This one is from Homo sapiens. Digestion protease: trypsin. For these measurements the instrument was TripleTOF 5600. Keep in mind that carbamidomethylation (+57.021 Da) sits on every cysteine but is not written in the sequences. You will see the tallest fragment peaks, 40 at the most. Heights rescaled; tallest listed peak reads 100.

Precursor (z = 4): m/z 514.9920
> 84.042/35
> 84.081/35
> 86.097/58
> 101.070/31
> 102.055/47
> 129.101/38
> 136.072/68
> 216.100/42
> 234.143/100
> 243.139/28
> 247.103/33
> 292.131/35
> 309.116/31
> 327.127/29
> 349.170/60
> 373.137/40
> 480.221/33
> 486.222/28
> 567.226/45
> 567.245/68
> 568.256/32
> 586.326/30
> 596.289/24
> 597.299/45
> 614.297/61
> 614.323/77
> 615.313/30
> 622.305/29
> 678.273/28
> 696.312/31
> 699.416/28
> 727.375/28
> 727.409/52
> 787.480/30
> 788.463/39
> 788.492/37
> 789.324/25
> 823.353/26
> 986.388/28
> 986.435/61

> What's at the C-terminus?
K = lysine.

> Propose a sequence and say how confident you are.
KINEELESQYQQSMDSK
ID confidence: very strong, 99%

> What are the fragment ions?
| m/z | ion |
|---|---|
| 234.143 | y2 |
| 614.323 | b5 |
| 567.245 | y5 |
| 986.435 | y8 |
| 349.170 | y3 |
| 86.097 | immonium L/I |
| 727.409 | b6 |
| 102.055 | immonium E |
| 597.299 | b5-NH3 |
| 373.137 | NEE internal |
| 129.101 | y1-H2O |
| 84.081 | immonium K-NH3 |
| 480.221 | y4 |
| 101.070 | immonium Q |
| 243.139 | b4^2+ |
| 678.273 | y6-NH3 |
| 486.222 | INEE internal |
| 823.353 | y7 |